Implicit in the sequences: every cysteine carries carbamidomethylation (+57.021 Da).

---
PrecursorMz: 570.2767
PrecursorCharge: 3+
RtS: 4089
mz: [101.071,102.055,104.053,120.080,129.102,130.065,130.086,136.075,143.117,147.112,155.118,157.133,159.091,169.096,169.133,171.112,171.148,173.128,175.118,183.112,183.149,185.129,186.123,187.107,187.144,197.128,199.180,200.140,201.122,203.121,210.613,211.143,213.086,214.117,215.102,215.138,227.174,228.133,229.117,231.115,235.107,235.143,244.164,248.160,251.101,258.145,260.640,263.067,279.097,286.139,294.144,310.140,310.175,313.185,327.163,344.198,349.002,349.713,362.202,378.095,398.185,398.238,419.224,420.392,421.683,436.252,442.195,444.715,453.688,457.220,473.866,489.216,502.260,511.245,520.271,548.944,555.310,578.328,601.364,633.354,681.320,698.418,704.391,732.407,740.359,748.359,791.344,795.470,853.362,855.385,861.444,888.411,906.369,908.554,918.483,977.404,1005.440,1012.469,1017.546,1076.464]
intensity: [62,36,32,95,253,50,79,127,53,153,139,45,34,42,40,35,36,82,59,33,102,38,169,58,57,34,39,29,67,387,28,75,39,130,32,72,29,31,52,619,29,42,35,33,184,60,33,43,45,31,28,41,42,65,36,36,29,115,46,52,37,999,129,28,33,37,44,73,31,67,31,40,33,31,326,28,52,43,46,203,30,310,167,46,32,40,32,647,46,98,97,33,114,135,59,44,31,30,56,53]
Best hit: M[Oxidation]DDWKVDVALTGSQK, very strong
Elemental formula: C73H117N19O26S | Theoretical neutral mass: 1707.8138 Da | Mass error: -3.2 ppm | Backbone bonds with an ion: 11 of 14 | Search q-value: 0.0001
Annotation: y(1) at 147.112 | y(3) at 362.202 | y(4) at 419.224 | y(5) at 520.271 | y(5)(2+) at 260.640 | y(6) at 633.354 | y(7) at 704.391 | y(9) at 918.483 | y(10) at 1017.546 | b(2) at 263.067 | b(3) at 378.095 | b(6) at 791.344 | b(7) at 906.369 | b(7)(2+) at 453.688 | b(8) at 1005.440 | b(9) at 1076.464 | y(1)-H2O at 129.102 | y(1)-NH3 at 130.086 | y(2)-NH3 at 258.145 | y(3)-H2O at 344.198 | y(5)-H2O at 502.260 | b(9)-CH4SO at 1012.469 | precursor-CH4SO(3+) at 548.944 | int DVA at 286.139 | imm. Q at 101.071 | imm. M at 104.053 | imm. W at 159.091

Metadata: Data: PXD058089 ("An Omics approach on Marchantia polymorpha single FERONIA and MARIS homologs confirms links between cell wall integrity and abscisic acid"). The sample comes from Marchantia polymorpha. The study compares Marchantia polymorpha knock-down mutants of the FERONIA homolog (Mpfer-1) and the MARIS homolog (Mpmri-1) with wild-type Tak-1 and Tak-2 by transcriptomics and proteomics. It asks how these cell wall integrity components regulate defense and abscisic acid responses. Sample details: run type: fraction series; material: thallus with rhizoids; pooled conditions: Tak-1, Tak-2, Mpfer-1, Mpmri-1; extract: strong cation exchange fractionation; fraction: SCX fraction 5. Enzyme used for proteolysis: trypsin. Acquisition: HCD on Q Exactive Plus.